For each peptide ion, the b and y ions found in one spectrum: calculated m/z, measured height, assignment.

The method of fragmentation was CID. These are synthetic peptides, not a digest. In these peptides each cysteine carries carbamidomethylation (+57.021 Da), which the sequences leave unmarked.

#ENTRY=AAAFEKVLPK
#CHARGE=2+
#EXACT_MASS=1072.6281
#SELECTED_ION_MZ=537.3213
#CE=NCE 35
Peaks
(214.1186, 8) b3
(244.1656, 35) y2
(357.2496, 22) y3
(361.1870, 3) b4
(430.7657, 28) y7++
(456.3181, 9) y4
(466.2842, 100) y8++
(490.2296, 6) b5
(501.8028, 24) y9++
(584.4130, 17) y5
(618.3246, 5) b6
(713.4556, 29) y6
(717.3930, 22) b7
(830.4771, 71) b8
(860.5240, 22) y7
(927.5298, 3) b9
(931.5612, 15) y8
$$$$

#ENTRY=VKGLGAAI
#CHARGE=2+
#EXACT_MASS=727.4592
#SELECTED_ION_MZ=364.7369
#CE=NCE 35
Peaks
(132.1019, 33) y1
(199.6417, 3) b4++
(203.1390, 29) y2
(228.1707, 19) b2
(263.6710, 2) b6++
(274.1761, 2) y3
(285.1921, 12) b3
(299.1896, 18) b7++
(331.1976, 21) y4
(398.2762, 22) b4
(455.2976, 4) b5
(501.3031, 39) y6
(526.3348, 30) b6
(597.3719, 100) b7
(629.3981, 14) y7
$$$$

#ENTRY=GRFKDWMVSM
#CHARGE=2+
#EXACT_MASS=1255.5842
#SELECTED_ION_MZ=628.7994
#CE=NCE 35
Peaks
(214.1299, 2) b2
(237.0903, 18) y2
(302.6637, 6) b5++
(336.1588, 7) y3
(361.1983, 2) b3
(395.7034, 5) b6++
(448.7039, 3) y7++
(461.2236, 13) b7++
(467.1992, 13) y4
(489.2932, 29) b4
(510.7578, 100) b8++
(522.2381, 2) y8++
(554.2739, 46) b9++
(600.2886, 17) y9++
(604.3202, 58) b5
(653.2786, 14) y5
(790.3995, 20) b6
(921.4399, 33) b7
(1020.5084, 32) b8
(1043.4689, 2) y8
(1107.5404, 2) b9
$$$$

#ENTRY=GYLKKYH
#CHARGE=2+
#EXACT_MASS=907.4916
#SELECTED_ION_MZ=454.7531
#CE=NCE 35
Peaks
(156.0768, 43) y1
(221.0921, 37) b2
(319.1401, 23) y2
(334.1761, 15) b3
(344.7107, 86) y5++
(377.2183, 8) b6++
(426.2423, 24) y6++
(447.2350, 50) y3
(462.2711, 5) b4
(575.3300, 100) y4
(590.3661, 24) b5
(688.4141, 57) y5
(753.4294, 35) b6
$$$$

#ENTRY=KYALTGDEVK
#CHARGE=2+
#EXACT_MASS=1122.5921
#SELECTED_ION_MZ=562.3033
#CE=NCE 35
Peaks
(246.1812, 24) y2
(274.1397, 4) y5++
(292.1656, 7) b2
(317.6816, 1) b6++
(363.2027, 4) b3
(375.2238, 10) y3
(381.2056, 2) y7++
(416.7242, 3) y8++
(439.7163, 3) b8++
(476.2867, 22) b4
(489.2505, 6) b9++
(490.2508, 4) y4
(498.2558, 10) y9++
(547.2722, 38) y5
(577.3344, 6) b5
(634.3559, 6) b6
(648.3199, 42) y6
(749.3828, 28) b7
(761.4039, 33) y7
(832.4411, 83) y8
(878.4254, 53) b8
(977.4938, 26) b9
(995.5044, 100) y9
$$$$